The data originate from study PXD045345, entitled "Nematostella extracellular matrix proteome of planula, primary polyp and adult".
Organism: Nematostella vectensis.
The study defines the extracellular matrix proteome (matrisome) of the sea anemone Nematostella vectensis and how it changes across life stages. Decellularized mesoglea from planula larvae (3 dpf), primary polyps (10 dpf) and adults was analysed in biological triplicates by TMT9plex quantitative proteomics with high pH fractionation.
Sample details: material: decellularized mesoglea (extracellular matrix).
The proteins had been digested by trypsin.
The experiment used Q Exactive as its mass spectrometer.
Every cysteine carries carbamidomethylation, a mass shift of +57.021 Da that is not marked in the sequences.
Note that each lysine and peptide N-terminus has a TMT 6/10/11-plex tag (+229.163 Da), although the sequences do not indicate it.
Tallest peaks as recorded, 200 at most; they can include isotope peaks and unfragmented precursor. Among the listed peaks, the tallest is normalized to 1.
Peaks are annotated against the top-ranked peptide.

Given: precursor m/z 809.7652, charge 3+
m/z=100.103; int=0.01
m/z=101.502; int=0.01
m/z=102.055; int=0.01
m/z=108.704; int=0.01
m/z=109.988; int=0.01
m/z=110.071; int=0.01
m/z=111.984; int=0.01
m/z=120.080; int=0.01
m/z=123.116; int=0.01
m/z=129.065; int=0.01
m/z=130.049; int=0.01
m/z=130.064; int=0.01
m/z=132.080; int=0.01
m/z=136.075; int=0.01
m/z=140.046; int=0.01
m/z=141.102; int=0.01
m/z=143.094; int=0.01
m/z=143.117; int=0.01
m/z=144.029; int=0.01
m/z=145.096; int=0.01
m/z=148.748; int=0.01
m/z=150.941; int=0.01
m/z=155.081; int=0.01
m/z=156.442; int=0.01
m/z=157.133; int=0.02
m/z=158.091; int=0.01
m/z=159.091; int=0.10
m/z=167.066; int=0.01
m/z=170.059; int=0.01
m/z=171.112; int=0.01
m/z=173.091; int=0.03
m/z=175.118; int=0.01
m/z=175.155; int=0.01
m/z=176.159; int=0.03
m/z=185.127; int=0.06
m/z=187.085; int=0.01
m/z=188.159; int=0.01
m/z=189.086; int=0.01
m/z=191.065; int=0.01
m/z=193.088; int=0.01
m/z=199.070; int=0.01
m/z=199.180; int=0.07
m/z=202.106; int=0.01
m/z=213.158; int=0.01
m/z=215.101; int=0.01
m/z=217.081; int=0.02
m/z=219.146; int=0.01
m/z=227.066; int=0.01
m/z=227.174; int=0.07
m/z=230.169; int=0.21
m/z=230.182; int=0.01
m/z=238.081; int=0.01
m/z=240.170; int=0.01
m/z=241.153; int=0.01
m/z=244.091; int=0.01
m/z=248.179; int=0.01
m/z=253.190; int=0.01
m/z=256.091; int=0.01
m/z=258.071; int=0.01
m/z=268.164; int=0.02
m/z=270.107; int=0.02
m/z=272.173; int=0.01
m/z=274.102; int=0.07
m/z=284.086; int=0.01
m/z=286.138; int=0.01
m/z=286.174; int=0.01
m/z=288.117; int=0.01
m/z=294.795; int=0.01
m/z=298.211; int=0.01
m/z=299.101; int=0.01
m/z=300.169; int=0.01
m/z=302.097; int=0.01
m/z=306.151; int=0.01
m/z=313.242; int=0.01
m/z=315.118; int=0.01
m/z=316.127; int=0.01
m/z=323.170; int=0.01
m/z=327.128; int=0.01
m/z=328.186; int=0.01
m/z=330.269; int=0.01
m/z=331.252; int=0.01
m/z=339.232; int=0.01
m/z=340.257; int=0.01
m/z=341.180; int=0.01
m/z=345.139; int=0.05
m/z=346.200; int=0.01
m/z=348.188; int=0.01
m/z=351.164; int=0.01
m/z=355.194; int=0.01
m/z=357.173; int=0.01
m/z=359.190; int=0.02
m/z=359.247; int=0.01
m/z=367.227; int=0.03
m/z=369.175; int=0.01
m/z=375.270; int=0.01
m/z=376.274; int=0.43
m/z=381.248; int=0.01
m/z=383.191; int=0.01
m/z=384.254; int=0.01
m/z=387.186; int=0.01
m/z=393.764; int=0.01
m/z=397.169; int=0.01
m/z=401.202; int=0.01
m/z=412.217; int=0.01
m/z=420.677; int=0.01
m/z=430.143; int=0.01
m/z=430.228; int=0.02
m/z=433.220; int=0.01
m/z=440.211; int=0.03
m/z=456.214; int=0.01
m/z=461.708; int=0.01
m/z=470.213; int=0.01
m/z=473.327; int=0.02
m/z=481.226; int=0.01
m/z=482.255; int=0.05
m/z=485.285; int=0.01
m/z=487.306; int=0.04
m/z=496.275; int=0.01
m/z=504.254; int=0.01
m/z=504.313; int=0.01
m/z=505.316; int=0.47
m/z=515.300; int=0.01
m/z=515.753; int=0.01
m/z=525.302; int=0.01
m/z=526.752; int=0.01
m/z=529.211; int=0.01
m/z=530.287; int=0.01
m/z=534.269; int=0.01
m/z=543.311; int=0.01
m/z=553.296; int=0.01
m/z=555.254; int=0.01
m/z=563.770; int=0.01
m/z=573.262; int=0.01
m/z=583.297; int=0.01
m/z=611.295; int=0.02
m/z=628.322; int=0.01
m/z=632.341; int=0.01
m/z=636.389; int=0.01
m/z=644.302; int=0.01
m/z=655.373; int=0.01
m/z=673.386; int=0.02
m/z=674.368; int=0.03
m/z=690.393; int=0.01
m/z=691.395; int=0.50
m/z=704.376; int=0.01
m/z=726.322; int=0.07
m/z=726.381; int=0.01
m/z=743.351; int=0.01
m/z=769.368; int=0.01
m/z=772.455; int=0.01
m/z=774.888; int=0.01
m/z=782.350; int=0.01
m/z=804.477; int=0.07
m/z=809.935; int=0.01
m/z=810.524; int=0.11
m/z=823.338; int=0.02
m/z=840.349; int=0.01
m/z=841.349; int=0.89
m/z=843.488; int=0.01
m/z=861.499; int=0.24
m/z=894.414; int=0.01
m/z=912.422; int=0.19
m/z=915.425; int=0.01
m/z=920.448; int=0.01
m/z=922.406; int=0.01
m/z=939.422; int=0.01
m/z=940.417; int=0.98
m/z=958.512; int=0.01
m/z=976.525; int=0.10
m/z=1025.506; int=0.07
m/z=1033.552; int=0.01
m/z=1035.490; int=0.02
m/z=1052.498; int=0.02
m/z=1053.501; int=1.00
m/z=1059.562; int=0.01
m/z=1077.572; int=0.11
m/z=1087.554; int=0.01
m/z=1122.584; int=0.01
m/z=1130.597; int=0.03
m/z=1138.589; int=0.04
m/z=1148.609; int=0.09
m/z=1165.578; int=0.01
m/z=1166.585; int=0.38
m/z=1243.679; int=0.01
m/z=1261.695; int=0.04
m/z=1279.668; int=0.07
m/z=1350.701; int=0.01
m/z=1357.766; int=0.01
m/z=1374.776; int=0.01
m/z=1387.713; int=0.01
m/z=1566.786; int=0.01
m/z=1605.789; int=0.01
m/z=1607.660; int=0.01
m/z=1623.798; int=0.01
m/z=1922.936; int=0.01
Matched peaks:
376.274 y1 +K
505.316 y2 +E
691.395 y3 +W
346.200 y3^2
804.477 y4 +L
861.499 y5 +G
976.525 y6 +D
1077.572 y7 +T
1148.609 y8 +A
1261.695 y9 +I
1374.776 y10 +I
367.227 b1 +H
482.255 b2 +D
611.295 b3 +E
306.151 b3^2
726.322 b4 +D
841.349 b5 +D
940.417 b6 +V
1053.501 b7 +L
1166.585 b8 +I
1279.668 b9 +I
1350.701 b10 +A
726.381 b11^2 +T
1566.786 b12 +D
1623.798 b13 +G
359.247 y1-NH3
487.306 y2-H2O
673.386 y3-H2O
674.368 y3-NH3
843.488 y5-H2O
958.512 y6-H2O
1059.562 y7-H2O
530.287 y7-H2O^2
1130.597 y8-H2O
1243.679 y9-H2O
823.338 b5-H2O
922.406 b6-H2O
461.708 b6-H2O^2
1035.490 b7-H2O
774.888 b12-H2O^2
1605.789 b13-H2O
339.232 a1
583.297 a3
912.422 a6
1025.506 a7
1138.589 a8
143.117 int. GL-CO
145.096 int. AT-CO
155.081 int. AT-H2O
157.133 int. IA-CO
171.112 int. GL
173.091 int. AT
185.127 int. IA
189.086 int. TD-CO
199.070 int. TD-H2O
199.180 int. LI-CO
213.158 int. VL
215.101 int. DV
217.081 int. TD
227.174 int. LI
256.091 int. TDG-H2O
268.164 int. IAT-H2O
270.107 int. ATD-H2O
272.173 int. LW-CO
274.102 int. TDG
286.138 int. DGL
286.174 int. IAT
288.117 int. ATD
298.211 int. IIA
300.169 int. LW
316.127 int. WE
328.186 int. DVL
340.257 int. LII
345.139 int. ATDG
387.186 int. TDGL
401.202 int. IATD
102.055 imm(E)
110.071 imm(H)
159.091 imm(W)
230.169 whole tag
Peptide call: HDEDDVLIIATDGLWEK, very strong, 99%
Modified residues: only the fixed ones
Molecular formula: C103[13C]8H173N23[15N]2O35
Calculated mass: 2426.2735 Da
Precursor error: +0.1 ppm
Cleavages seen: 16 of 16
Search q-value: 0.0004
Protein: PPM-type phosphatase domain-containing protein (NEMVEDRAFT_v1g103056, A7S3F1)
Protein positions: 350-366
Observed mass: 2426.274 Da
Residues whose order the peaks leave open: none